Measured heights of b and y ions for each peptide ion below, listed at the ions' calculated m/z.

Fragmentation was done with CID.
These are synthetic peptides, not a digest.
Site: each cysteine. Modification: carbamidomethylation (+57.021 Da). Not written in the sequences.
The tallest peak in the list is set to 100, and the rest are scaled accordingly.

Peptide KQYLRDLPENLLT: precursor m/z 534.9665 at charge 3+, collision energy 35
mz 210.616 | relInt 0.1 | annotation b_3^2
mz 233.150 | relInt 1.7 | annotation y_2
mz 257.161 | relInt 0.2 | annotation b_2
mz 267.158 | relInt 0.2 | annotation b_4^2
mz 345.208 | relInt 0.5 | annotation b_5^2
mz 346.234 | relInt 0.4 | annotation y_3
mz 420.224 | relInt 1.1 | annotation b_3
mz 459.264 | relInt 3.6 | annotation b_7^2
mz 460.277 | relInt 1.5 | annotation y_4
mz 507.790 | relInt 0.9 | annotation b_8^2
mz 533.308 | relInt 0.1 | annotation b_4
mz 535.796 | relInt 0.6 | annotation y_9^2
mz 572.311 | relInt 1.2 | annotation b_9^2
mz 592.338 | relInt 0.2 | annotation y_10^2
mz 629.333 | relInt 9.9 | annotation b_10^2
mz 673.869 | relInt 0.8 | annotation y_11^2
mz 686.372 | relInt 100.0 | annotation y_6
mz 689.409 | relInt 0.4 | annotation b_5
mz 737.899 | relInt 0.8 | annotation y_12^2
mz 742.417 | relInt 50.2 | annotation b_12^2
mz 799.456 | relInt 0.1 | annotation y_7
mz 804.436 | relInt 0.3 | annotation b_6
mz 914.483 | relInt 0.1 | annotation y_8
mz 917.520 | relInt 0.6 | annotation b_7
mz 1014.573 | relInt 0.1 | annotation b_8
mz 1070.584 | relInt 0.1 | annotation y_9
mz 1143.616 | relInt 0.1 | annotation b_9
mz 1257.659 | relInt 0.1 | annotation b_10

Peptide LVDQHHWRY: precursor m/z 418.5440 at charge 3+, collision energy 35
mz 182.081 | relInt 1.2 | annotation y_1
mz 213.160 | relInt 5.3 | annotation b_2
mz 262.634 | relInt 0.1 | annotation y_3^2
mz 297.156 | relInt 0.2 | annotation b_5^2
mz 328.187 | relInt 1.8 | annotation b_3
mz 331.164 | relInt 2.1 | annotation y_4^2
mz 338.182 | relInt 0.6 | annotation y_2
mz 365.685 | relInt 0.7 | annotation b_6^2
mz 399.693 | relInt 2.4 | annotation y_5^2
mz 458.725 | relInt 0.1 | annotation b_7^2
mz 463.723 | relInt 4.8 | annotation y_6^2
mz 521.236 | relInt 100.0 | annotation y_7^2
mz 524.262 | relInt 1.6 | annotation y_3
mz 536.775 | relInt 0.7 | annotation b_8^2
mz 570.770 | relInt 29.3 | annotation y_8^2
mz 593.304 | relInt 0.6 | annotation b_5
mz 661.320 | relInt 1.3 | annotation y_4
mz 730.363 | relInt 0.1 | annotation b_6
mz 798.379 | relInt 0.4 | annotation y_5
mz 926.438 | relInt 0.1 | annotation y_6

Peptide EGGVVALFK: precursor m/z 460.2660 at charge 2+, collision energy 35
mz 147.113 | relInt 5.3 | annotation y_1
mz 187.071 | relInt 0.2 | annotation b_2
mz 244.093 | relInt 0.3 | annotation b_3
mz 289.189 | relInt 0.1 | annotation y_5^2
mz 294.181 | relInt 41.0 | annotation y_2
mz 338.723 | relInt 0.6 | annotation y_6^2
mz 343.161 | relInt 3.5 | annotation b_4
mz 367.234 | relInt 5.3 | annotation y_7^2
mz 395.745 | relInt 0.5 | annotation y_8^2
mz 407.265 | relInt 23.3 | annotation y_3
mz 442.230 | relInt 3.2 | annotation b_5
mz 478.302 | relInt 79.4 | annotation y_4
mz 513.267 | relInt 0.3 | annotation b_6
mz 577.371 | relInt 100.0 | annotation y_5
mz 626.351 | relInt 0.8 | annotation b_7
mz 676.439 | relInt 1.1 | annotation y_6
mz 733.461 | relInt 2.2 | annotation y_7
mz 773.419 | relInt 0.6 | annotation b_8
mz 790.482 | relInt 0.1 | annotation y_8

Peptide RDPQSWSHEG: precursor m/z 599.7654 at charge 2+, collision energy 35
mz 205.082 | relInt 0.7 | annotation y_2
mz 272.135 | relInt 24.1 | annotation b_2
mz 308.130 | relInt 0.1 | annotation y_5^2
mz 342.141 | relInt 9.2 | annotation y_3
mz 369.188 | relInt 1.0 | annotation b_3
mz 385.683 | relInt 0.2 | annotation b_6^2
mz 429.173 | relInt 13.5 | annotation y_4
mz 429.199 | relInt 13.5 | annotation b_7^2
mz 464.201 | relInt 0.6 | annotation y_8^2
mz 497.247 | relInt 32.4 | annotation b_4
mz 497.728 | relInt 32.4 | annotation b_8^2
mz 521.715 | relInt 0.5 | annotation y_9^2
mz 562.249 | relInt 100.0 | annotation b_9^2
mz 584.279 | relInt 6.7 | annotation b_5
mz 615.252 | relInt 4.2 | annotation y_5
mz 702.284 | relInt 5.6 | annotation y_6
mz 770.358 | relInt 26.9 | annotation b_6
mz 830.343 | relInt 0.6 | annotation y_7
mz 857.390 | relInt 22.4 | annotation b_7
mz 927.396 | relInt 30.7 | annotation y_8
mz 994.449 | relInt 7.8 | annotation b_8
mz 1042.422 | relInt 0.4 | annotation y_9

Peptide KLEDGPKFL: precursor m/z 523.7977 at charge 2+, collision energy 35
mz 242.186 | relInt 6.0 | annotation b_2
mz 272.142 | relInt 0.3 | annotation b_5^2
mz 279.170 | relInt 42.8 | annotation y_2
mz 281.173 | relInt 0.2 | annotation y_5^2
mz 371.229 | relInt 9.4 | annotation b_3
mz 384.716 | relInt 3.2 | annotation b_7^2
mz 403.208 | relInt 0.9 | annotation y_7^2
mz 407.265 | relInt 4.7 | annotation y_3
mz 458.250 | relInt 100.0 | annotation b_8^2
mz 459.750 | relInt 2.1 | annotation y_8^2
mz 486.256 | relInt 64.7 | annotation b_4
mz 504.318 | relInt 3.3 | annotation y_4
mz 543.277 | relInt 4.3 | annotation b_5
mz 561.340 | relInt 49.4 | annotation y_5
mz 640.330 | relInt 5.4 | annotation b_6
mz 676.366 | relInt 13.5 | annotation y_6
mz 768.425 | relInt 79.6 | annotation b_7
mz 805.409 | relInt 18.3 | annotation y_7
mz 915.493 | relInt 1.3 | annotation b_8
mz 918.493 | relInt 26.2 | annotation y_8

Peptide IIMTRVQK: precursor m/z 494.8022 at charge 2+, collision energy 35
mz 147.113 | relInt 2.0 | annotation y_1
mz 227.175 | relInt 17.2 | annotation b_2
mz 275.171 | relInt 1.8 | annotation y_2
mz 308.186 | relInt 0.2 | annotation b_5^2
mz 316.198 | relInt 0.3 | annotation y_5^2
mz 358.216 | relInt 1.7 | annotation b_3
mz 374.240 | relInt 3.1 | annotation y_3
mz 381.718 | relInt 26.6 | annotation y_6^2
mz 421.749 | relInt 1.2 | annotation b_7^2
mz 438.260 | relInt 28.2 | annotation y_7^2
mz 459.264 | relInt 4.2 | annotation b_4
mz 530.341 | relInt 3.9 | annotation y_4
mz 615.365 | relInt 5.2 | annotation b_5
mz 631.389 | relInt 17.9 | annotation y_5
mz 714.433 | relInt 8.5 | annotation b_6
mz 762.429 | relInt 100.0 | annotation y_6
mz 842.492 | relInt 19.0 | annotation b_7
mz 875.513 | relInt 5.2 | annotation y_7

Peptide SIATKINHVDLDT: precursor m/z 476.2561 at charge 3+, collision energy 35
mz 201.123 | relInt 26.4 | annotation b_2
mz 235.092 | relInt 1.5 | annotation y_2
mz 251.155 | relInt 0.4 | annotation b_5^2
mz 272.160 | relInt 1.9 | annotation b_3
mz 307.697 | relInt 0.1 | annotation b_6^2
mz 348.177 | relInt 0.4 | annotation y_3
mz 364.719 | relInt 0.1 | annotation b_7^2
mz 373.208 | relInt 0.6 | annotation b_4
mz 407.190 | relInt 0.3 | annotation y_7^2
mz 433.248 | relInt 4.0 | annotation b_8^2
mz 463.733 | relInt 0.5 | annotation y_8^2
mz 482.782 | relInt 1.2 | annotation b_9^2
mz 501.303 | relInt 0.5 | annotation b_5
mz 527.780 | relInt 0.3 | annotation y_9^2
mz 540.296 | relInt 5.7 | annotation b_10^2
mz 562.272 | relInt 0.2 | annotation y_5
mz 578.304 | relInt 2.5 | annotation y_10^2
mz 596.838 | relInt 8.9 | annotation b_11^2
mz 613.822 | relInt 67.1 | annotation y_11^2
mz 614.387 | relInt 61.1 | annotation b_6
mz 654.351 | relInt 100.0 | annotation b_12^2
mz 670.364 | relInt 0.3 | annotation y_12^2
mz 699.331 | relInt 0.2 | annotation y_6
mz 728.430 | relInt 0.4 | annotation b_7
mz 813.374 | relInt 0.1 | annotation y_7
mz 865.489 | relInt 0.3 | annotation b_8
mz 926.458 | relInt 0.1 | annotation y_8
mz 964.557 | relInt 0.1 | annotation b_9
mz 1054.553 | relInt 0.1 | annotation y_9
mz 1079.584 | relInt 0.1 | annotation b_10